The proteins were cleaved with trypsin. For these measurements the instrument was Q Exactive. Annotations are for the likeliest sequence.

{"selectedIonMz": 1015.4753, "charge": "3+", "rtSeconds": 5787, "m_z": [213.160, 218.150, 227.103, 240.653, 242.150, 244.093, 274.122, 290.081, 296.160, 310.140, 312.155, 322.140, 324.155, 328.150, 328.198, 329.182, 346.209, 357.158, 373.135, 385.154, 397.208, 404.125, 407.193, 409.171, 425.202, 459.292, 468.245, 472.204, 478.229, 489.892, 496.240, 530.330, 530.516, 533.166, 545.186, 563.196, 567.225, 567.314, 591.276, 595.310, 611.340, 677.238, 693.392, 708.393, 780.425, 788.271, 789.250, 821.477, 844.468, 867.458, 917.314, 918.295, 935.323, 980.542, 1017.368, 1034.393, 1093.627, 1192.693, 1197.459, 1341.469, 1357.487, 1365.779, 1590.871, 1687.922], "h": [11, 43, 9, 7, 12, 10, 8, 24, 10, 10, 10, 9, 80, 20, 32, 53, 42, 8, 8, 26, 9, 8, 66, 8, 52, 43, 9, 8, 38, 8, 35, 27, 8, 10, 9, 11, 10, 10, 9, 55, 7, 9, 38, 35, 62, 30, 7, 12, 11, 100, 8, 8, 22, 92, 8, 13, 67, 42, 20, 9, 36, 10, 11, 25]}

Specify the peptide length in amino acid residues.
It has 26 residues.

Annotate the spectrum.
218.150: y2+ +AK
346.209: y3+ +Q
459.292: y4+ +L
530.330: y5+ +A
693.392: y6+ +Y
780.425: y7+ +S
867.458: y8+ +S
980.542: y9+ +L
1093.627: y10+ +L
1192.693: y11+ +V
1590.871: y15+
1687.922: y16+ +P
844.468: y16++
290.081: b2+ +EC[+57.0215]
563.196: b4+ +IC[+57.0215]
677.238: b5+ +N
935.323: b7+ +EE
1034.393: b8+ +V
1197.459: b9+ +Y
1357.487: b10+ +C[+57.0215]
328.198: y3-H2O+
329.182: y3-NH3+
385.154: b3-H2O+
545.186: b4-H2O+
788.271: b6-H2O+
789.250: b6-NH3+
917.314: b7-H2O+
918.295: b7-NH3+
1017.368: b8-NH3+
213.160: VL internal
227.103: PE internal
242.150: LQ internal
244.093: NE internal
274.122: C[+57.0215]I internal
310.140: PET-H2O internal
322.140: SYA internal
324.155: PPE internal
328.150: PET internal
373.135: NEE internal
404.125: C[+57.0215]NE internal
409.171: SSYA internal
425.202: PPET internal
472.204: NEEV internal
496.240: PPETA internal
533.166: C[+57.0215]NEE internal
595.310: PPETAV internal
611.340: PETAVL internal

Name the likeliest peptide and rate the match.
* EC[+57.0215]IC[+57.0215]NEEVYC[+57.0215]PPETAVLLSSYALQAK [99%]

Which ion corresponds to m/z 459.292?
That peak, m/z 459.292, is y4+: the last 4 residues (LQAK), charge 1+.

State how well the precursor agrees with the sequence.
Error in ppm: +2.1 (calculated m/z 1015.4732).

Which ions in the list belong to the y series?
y2, y3, y4, y5, y6, y7, y8, y9, y10, y11, y15 and y16.

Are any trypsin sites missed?
Missed sites: 0.